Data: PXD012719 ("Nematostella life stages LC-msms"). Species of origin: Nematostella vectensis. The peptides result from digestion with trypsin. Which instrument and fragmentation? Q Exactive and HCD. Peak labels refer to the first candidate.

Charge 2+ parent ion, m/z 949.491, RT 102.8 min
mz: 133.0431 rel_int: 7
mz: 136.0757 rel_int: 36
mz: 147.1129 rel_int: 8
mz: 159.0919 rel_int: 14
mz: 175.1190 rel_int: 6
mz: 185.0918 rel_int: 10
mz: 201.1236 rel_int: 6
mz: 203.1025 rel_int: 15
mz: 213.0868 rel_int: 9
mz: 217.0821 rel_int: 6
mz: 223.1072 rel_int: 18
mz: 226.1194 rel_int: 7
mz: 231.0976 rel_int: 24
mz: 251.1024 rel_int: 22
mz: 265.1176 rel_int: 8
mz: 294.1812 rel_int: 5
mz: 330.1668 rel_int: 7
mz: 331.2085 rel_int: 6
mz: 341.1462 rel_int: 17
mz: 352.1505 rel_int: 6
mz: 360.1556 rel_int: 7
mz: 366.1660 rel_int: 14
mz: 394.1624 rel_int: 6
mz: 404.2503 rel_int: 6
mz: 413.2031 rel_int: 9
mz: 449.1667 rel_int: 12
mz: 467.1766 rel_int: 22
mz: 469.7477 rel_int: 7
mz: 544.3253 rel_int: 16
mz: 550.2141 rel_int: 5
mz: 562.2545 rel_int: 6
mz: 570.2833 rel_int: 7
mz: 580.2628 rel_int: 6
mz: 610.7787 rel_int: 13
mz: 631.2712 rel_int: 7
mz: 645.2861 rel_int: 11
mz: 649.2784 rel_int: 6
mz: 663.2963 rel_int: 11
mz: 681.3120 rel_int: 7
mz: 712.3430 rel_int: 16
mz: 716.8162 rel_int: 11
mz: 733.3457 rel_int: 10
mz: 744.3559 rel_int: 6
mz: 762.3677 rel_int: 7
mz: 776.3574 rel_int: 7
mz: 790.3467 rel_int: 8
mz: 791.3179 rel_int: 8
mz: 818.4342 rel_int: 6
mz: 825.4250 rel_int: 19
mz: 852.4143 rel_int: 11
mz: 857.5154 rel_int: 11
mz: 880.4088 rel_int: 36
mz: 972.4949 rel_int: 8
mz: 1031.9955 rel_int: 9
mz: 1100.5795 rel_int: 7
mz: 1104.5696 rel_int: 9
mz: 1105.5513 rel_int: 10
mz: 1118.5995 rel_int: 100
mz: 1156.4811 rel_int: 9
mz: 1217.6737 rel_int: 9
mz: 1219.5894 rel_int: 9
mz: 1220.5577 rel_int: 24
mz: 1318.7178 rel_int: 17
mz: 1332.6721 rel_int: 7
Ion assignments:
  147.1129 y1 +K
  294.1812 y2 +F
  544.3253 y4 +HI
  1118.5995 y10
  1217.6737 y11 +V
  1318.7178 y12 +T
  251.1024 b2 +SY
  352.1505 b3 +T
  467.1766 b4 +D
  580.2628 b5 +I
  681.3120 b6 +T
  1100.5795 y10-18
  449.1667 b4-18
  562.2545 b5-18
  663.2963 b6-18
  762.3677 b7-18
  223.1072 a2
  330.1668 internal-TDI
  136.0757 immonium Y
Peptide candidates:
1. SYTDITVPGYSGIHIFK (confidence 0.99)
Modified residues: none; Theoretical neutral mass: 1896.9622 Da; Backbone bonds with an ion: 9 of 16; Species: Nematostella vectensis; Measured neutral mass: 1896.967 Da; Residues the ladder does not order: S1-Y2, P8-I13, H14-I15